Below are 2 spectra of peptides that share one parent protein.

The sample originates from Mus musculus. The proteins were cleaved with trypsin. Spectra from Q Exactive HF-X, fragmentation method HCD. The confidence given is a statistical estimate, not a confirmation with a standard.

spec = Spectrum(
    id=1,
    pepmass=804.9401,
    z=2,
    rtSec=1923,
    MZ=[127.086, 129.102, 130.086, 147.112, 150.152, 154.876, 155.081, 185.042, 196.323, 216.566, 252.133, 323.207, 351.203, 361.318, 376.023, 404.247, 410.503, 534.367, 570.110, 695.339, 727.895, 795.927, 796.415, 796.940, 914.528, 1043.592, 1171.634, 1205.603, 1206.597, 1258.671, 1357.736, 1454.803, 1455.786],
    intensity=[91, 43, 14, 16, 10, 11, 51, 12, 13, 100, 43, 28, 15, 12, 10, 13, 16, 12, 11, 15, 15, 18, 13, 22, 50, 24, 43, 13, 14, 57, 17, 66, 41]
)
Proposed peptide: GPPVSGAEPSRAVGTVK
Confidence in the match: confident, 99%
Peak identities: 147.112 (y1), 404.247 (y4), 914.528 (y9), 1043.592 (y10), 1171.634 (y12), 1258.671 (y13), 1357.736 (y14), 1454.803 (y15), 727.895 (y15 2+), 155.081 (b2), 252.133 (b3), 351.203 (b4), 695.339 (b8), 129.102 (y1-H2O), 130.086 (y1-NH3), 127.086 (a2), 323.207 (a4), 795.927 (prec-H2O 2+), 796.415 (prec-NH3 2+)

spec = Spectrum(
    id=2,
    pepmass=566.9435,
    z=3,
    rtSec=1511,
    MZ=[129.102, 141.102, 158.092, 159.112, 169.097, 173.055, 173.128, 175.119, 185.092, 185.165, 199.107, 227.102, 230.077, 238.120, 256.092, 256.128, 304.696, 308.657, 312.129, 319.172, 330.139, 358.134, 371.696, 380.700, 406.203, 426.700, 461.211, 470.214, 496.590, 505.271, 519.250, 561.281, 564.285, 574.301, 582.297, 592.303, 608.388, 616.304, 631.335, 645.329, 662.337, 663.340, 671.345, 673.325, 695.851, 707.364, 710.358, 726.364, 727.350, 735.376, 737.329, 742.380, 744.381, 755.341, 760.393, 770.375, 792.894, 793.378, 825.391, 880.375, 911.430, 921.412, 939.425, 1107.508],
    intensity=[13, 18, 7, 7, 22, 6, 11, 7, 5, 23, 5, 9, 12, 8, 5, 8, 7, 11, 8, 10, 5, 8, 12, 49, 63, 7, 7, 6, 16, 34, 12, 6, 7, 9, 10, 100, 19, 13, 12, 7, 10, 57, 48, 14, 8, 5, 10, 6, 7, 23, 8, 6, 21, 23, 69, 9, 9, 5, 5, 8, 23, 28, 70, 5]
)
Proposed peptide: GGDGAPRGSPSPASVSSGR
Confidence in the match: confident, 99%
Peak identities: 175.119 (y1), 319.172 (y3), 406.203 (y4), 505.271 (y5), 592.303 (y6), 663.340 (y7), 760.393 (y8), 380.700 (y8 2+), 671.345 (y14 2+), 735.376 (y16 2+), 792.894 (y17 2+), 230.077 (b3), 358.134 (b5), 755.341 (b9), 426.700 (b10 2+), 939.425 (b11), 470.214 (b11 2+), 1107.508 (b13), 158.092 (y1-NH3), 645.329 (y7-H2O), 742.380 (y8-H2O), 371.696 (y8-H2O 2+), 662.337 (y14-H2O 2+), 726.364 (y16-H2O 2+), 737.329 (b9-H2O), 921.412 (b11-H2O), 461.211 (b11-H2O 2+), 330.139 (a5), 727.350 (a9), 911.430 (a11), 141.102 (int. AP-CO), 169.097 (int. AP), 173.055 (int. GD), 185.092 (int. SP), 238.120 (int. SPA-H2O), 256.128 (int. SPA), 582.297 (int. PRGSPS)

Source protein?
Serine/threonine-protein kinase A-Raf (Araf, P04627).

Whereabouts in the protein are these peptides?
GPPVSGAEPSRAVGTVK (6-22), GGDGAPRGSPSPASVSSGR (247-265).

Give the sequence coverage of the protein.
Coverage: 36 of 604 residues, 6%.